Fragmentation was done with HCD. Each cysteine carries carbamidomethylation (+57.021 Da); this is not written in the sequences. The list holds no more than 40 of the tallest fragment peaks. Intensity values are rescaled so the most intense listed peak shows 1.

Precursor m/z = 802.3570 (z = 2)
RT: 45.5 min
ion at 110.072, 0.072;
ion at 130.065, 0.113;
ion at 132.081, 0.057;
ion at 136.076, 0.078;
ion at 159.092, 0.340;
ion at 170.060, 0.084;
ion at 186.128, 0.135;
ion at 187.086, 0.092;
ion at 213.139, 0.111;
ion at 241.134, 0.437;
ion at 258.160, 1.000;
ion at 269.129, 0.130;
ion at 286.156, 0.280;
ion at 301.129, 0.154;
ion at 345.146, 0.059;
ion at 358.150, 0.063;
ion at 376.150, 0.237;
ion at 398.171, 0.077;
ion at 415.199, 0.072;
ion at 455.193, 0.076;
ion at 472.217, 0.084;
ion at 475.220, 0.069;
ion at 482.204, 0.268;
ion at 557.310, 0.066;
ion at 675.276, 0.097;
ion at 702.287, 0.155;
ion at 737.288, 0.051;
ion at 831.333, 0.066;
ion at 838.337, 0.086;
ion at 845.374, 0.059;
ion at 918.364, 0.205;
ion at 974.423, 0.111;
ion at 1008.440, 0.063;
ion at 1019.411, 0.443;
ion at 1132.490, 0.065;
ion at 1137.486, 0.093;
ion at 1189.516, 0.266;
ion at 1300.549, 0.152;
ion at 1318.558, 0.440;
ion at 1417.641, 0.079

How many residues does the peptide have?
It has 13 residues.

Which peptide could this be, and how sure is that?
  WVEGITSEGYHYY: 99%

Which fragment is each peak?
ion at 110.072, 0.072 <Imm-H>;
ion at 130.065, 0.113 <unknown>;
ion at 132.081, 0.057 <unknown>;
ion at 136.076, 0.078 <Imm-Y>;
ion at 159.092, 0.340 <Imm-W>;
ion at 170.060, 0.084 <unknown>;
ion at 186.128, 0.135 <unknown>;
ion at 187.086, 0.092 <unknown>;
ion at 213.139, 0.111 <unknown>;
ion at 241.134, 0.437 <unknown>;
ion at 258.160, 1.000 <a2>;
ion at 269.129, 0.130 <unknown>;
ion at 286.156, 0.280 <b2>;
ion at 301.129, 0.154 <int YH>;
ion at 345.146, 0.059 <y2>;
ion at 358.150, 0.063 <int GYH>;
ion at 376.150, 0.237 <unknown>;
ion at 398.171, 0.077 <unknown>;
ion at 415.199, 0.072 <b3>;
ion at 455.193, 0.076 <unknown>;
ion at 472.217, 0.084 <b4>;
ion at 475.220, 0.069 <unknown>;
ion at 482.204, 0.268 <y3>;
ion at 557.310, 0.066 <unknown>;
ion at 675.276, 0.097 <unknown>;
ion at 702.287, 0.155 <y5>;
ion at 737.288, 0.051 <unknown>;
ion at 831.333, 0.066 <y6>;
ion at 838.337, 0.086 <unknown>;
ion at 845.374, 0.059 <unknown>;
ion at 918.364, 0.205 <y7>;
ion at 974.423, 0.111 <unknown>;
ion at 1008.440, 0.063 <unknown>;
ion at 1019.411, 0.443 <y8>;
ion at 1132.490, 0.065 <y9>;
ion at 1137.486, 0.093 <unknown>;
ion at 1189.516, 0.266 <y10>;
ion at 1300.549, 0.152 <y11-H2O>;
ion at 1318.558, 0.440 <y11>;
ion at 1417.641, 0.079 <y12>

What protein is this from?
WW domain-binding protein 4 (WBP4, O75554), residues 128 to 140.

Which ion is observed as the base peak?
That's a2 at m/z 258.160, in other words the first 2 residues (WV), charge 1+, minus CO.

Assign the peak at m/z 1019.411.
The peak at m/z 1019.411 comes from y8, that is, the last 8 residues (TSEGYHYY), charge 1+.

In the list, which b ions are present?
b2, b3 and b4.